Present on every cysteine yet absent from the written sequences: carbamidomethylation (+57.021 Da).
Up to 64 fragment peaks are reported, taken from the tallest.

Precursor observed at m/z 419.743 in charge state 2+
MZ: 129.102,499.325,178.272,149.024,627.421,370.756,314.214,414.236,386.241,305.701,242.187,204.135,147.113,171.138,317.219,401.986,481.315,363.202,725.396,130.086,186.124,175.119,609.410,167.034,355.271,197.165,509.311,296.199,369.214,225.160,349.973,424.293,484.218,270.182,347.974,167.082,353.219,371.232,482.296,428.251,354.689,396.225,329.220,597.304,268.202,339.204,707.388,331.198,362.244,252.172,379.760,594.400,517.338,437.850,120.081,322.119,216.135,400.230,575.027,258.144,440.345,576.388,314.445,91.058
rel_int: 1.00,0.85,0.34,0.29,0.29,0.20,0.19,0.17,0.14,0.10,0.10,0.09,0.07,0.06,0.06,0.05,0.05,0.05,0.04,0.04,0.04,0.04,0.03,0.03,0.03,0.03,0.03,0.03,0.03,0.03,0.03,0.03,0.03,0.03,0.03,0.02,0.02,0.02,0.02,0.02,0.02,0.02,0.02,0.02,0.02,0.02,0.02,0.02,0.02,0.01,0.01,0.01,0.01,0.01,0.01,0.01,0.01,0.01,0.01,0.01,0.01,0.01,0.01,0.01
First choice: LKIS[Phospho]LGK - 99%
Modifications: phosphorylation on S4; Molecular formula: C35H68N9O12P; Calculated monoisotopic mass: 837.4725 Da; Backbone bonds with an ion: 6 of 6; Neutral mass: 837.471 Da; Stretches of unproven order: none
Peak assignments: [(129.10, "y1-H2O"), (130.09, "y1-NH3"), (147.11, "y1"), (186.12, "y2-H2O"), (204.14, "y2"), (225.16, "b2-NH3"), (242.19, "b2"), (314.21, "y6-H3PO4++"), (317.22, "y3"), (354.69, "y6-NH3++"), (355.27, "b3"), (363.20, "y6++"), (370.76, "p-H3PO4++"), (386.24, "y4-H3PO4"), (424.29, "b4-H3PO4"), (484.22, "y4"), (499.33, "y5-H3PO4"), (594.40, "b6-H3PO4"), (597.30, "y5"), (627.42, "y6-H3PO4"), (707.39, "y6-H2O"), (725.40, "y6")]

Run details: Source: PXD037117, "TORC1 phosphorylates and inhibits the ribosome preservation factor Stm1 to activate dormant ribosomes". Organisms in this study: Saccharomyces cerevisiae and Homo sapiens. Conditions of this sample: extract: phosphopeptides (Fe(III)-IMAC enrichment). Tandem mass spectra were obtained on Orbitrap Fusion Lumos.